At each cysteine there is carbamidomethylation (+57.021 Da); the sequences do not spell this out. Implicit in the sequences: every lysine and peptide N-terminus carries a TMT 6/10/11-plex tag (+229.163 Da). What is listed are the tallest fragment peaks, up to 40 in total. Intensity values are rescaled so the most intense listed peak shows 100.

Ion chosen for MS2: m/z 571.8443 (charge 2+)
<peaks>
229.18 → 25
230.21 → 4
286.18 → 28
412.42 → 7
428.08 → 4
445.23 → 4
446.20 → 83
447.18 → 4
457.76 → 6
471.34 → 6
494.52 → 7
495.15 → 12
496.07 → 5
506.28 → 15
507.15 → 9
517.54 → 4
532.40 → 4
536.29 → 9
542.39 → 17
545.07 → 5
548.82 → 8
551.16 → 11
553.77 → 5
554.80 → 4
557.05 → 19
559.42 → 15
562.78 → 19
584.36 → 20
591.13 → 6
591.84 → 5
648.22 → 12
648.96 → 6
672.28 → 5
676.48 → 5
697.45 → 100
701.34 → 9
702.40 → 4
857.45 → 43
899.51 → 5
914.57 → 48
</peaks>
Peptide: VAALICGPL
Reliability: 99%
Monoisotopic mass: 1141.6732 Da; Precursor error: +0.7 ppm; Share of listed intensity explained: 65%; Cleavages seen: 5 of 8; Source protein: Uncharacterized protein (PAPYR_4138, A0ABQ8UKK4); Species: Paratrimastix pyriformis; Peptide ends: one end was not made by the enzyme; Stretches of unproven order: V1-A3, P8-L9
Ion assignments: 229.18 y2, 286.18 y3, 446.20 y4, 559.42 y5, 672.28 y6, 471.34 b3, 584.36 b4, 697.45 b5, 857.45 b6, 914.57 b7, 562.78 parent-H2O²⁺, 447.18 y4 isotope

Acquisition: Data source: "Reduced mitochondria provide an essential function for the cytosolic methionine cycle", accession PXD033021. Sample organism: Paratrimastix pyriformis. The sample: material: cells; tmt channels: differential centrifugation subcellular fractions (LOPIT). Enzyme: trypsin. Recorded with CID fragmentation (instrument: Orbitrap Fusion). Low-resolution MS/MS; allow 0.5 m/z on fragment masses.